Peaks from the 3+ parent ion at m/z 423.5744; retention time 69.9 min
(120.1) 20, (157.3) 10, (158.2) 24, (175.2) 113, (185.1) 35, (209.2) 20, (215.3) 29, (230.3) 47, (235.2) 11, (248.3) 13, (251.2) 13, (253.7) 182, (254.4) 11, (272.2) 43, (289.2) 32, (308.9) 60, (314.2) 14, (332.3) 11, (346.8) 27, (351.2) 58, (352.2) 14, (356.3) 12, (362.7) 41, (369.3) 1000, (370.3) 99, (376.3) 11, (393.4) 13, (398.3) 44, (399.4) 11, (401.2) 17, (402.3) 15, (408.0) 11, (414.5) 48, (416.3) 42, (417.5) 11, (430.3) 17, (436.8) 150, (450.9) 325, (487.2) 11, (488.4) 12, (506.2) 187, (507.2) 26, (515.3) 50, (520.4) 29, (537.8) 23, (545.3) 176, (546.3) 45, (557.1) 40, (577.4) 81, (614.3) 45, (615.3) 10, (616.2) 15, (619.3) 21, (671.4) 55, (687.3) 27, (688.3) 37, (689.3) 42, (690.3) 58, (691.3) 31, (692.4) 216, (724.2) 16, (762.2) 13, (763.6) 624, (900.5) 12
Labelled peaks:
m/z 158.2: y1-NH3
m/z 175.2: y1
m/z 185.1: y3++
m/z 253.7: y4++
m/z 272.2: y2
m/z 289.2: y5++
m/z 346.8: b4++
m/z 351.2: y3-H2O
m/z 352.2: y3-H2O 13C
m/z 362.7: y6++
m/z 369.3: y3
m/z 398.3: b2
m/z 399.4: b2 13C
m/z 450.9: b6++
m/z 506.2: y4
m/z 507.2: y4 13C
m/z 545.3: b3
m/z 546.3: b3 13C
m/z 577.4: y5
m/z 692.4: b4
m/z 763.6: b5
m/z 900.5: b6
Interpretation: [TMT6plex]-PAFFAHPPR
How sure: near certain
Modifications: a TMT 6/10/11-plex tag on the N-terminus
Formula: C59[13C]4H90N15[15N]O12
Explained intensity: 73%
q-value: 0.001
Species: Paratrimastix pyriformis
Measured neutral mass: 1267.701 Da
Stretches of unproven order: P1-A2

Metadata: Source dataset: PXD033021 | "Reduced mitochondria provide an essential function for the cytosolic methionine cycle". The material is from Paratrimastix pyriformis. enzyme=trypsin. Fragmentation was carried out by CID, with Orbitrap Fusion as the instrument. The fragment scans are low resolution (about ±0.5 m/z).